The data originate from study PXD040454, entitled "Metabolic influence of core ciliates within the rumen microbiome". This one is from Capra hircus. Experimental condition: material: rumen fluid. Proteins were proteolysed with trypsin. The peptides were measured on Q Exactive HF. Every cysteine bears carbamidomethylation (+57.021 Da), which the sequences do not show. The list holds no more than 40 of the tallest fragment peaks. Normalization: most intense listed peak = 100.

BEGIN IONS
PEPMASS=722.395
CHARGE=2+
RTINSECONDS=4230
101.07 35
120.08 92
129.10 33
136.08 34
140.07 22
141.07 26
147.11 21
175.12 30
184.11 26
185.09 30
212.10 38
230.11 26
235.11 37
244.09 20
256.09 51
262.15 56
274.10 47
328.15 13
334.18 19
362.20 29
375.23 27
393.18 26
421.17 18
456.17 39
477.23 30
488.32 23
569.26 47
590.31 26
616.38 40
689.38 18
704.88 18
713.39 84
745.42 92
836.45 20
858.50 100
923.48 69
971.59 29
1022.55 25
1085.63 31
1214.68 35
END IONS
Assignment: QTENLLEQLISR - confident, 99%
Formula: C61H106N18O22
Matched intensity: 51%
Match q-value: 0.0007
Protein: BPI fold containing family A member 2 (BPIFA2, A0A452ELD7)
Species: Capra hircus
Precursor neutral mass: 1442.775 Da
Annotation: 101.07 -> a1; 175.12 -> y1; 212.10 -> b2-18; 230.11 -> b2; 244.09 -> EN internal; 262.15 -> y2; 375.23 -> y3; 456.17 -> b4-17; 488.32 -> y4; 569.26 -> b5-17; 616.38 -> y5; 713.39 -> p-18(2+); 745.42 -> y6; 858.50 -> y7; 971.59 -> y8; 1085.63 -> y9; 1214.68 -> y10